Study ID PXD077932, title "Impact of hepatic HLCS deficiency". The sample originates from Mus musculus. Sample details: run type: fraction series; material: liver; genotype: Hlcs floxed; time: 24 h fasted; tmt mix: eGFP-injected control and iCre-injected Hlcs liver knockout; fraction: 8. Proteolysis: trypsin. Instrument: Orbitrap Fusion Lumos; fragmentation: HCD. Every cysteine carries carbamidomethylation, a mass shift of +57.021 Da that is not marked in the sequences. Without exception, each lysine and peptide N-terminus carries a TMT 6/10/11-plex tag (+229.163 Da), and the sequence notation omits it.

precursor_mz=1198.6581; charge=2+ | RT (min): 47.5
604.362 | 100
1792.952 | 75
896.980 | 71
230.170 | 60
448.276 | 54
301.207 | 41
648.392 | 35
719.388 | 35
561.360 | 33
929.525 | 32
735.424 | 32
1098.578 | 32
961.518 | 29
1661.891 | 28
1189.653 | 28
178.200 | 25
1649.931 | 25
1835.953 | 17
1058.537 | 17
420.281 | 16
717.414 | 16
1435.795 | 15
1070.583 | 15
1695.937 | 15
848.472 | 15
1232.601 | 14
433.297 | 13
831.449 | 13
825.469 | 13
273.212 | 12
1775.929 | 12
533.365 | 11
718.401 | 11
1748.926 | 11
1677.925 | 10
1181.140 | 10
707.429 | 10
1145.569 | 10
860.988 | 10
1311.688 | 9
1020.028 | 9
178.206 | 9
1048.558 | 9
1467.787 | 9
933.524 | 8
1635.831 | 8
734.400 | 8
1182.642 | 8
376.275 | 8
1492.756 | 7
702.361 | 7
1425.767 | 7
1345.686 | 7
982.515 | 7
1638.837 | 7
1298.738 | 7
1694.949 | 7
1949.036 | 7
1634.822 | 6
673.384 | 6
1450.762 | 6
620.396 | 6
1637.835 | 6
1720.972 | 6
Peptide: AFLSSPEHVNRPIN[Deamidated]GNGK
Match confidence: 0.99
Modifications: deamidation on N14 | Formula: C100[13C]8H172N28[15N]2O31 | Precursor error: +0.1 ppm | Bonds covered: 13 of 17 | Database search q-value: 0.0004 | Measured neutral mass: 2395.302 Da | Residues the ladder does not order: P6-E7, V9-N10, P12-I13, G15-N16
Peaks accounted for: 376.28 y1; 433.30 y2; 604.36 y4; 719.39 y5; 929.53 y7; 1298.74 y10; 1435.80 y11; 718.40 y11^2; 1661.89 y13; 831.45 y13^2; 1748.93 y14; 1835.95 y15; 1949.04 y16; 1048.56 y17^2; 301.21 b1; 448.28 b2; 561.36 b3; 648.39 b4; 735.42 b5; 961.52 b7; 1098.58 b8; 1311.69 b10; 1467.79 b11; 734.40 b11^2; 1677.93 b13; 1792.95 b14; 896.98 b14^2; 982.52 b16^2; 702.36 y5-NH3; 1182.64 y9-NH3; 717.41 b5-H2O; 1450.76 b11-NH3; 1775.93 b14-NH3; 273.21 a1; 420.28 a2; 533.37 a3; 620.40 a4; 707.43 a5; 933.52 a7; 1070.58 a8; 1649.93 a13; 1189.65 parent-H2O^2; 230.17 cleaved tag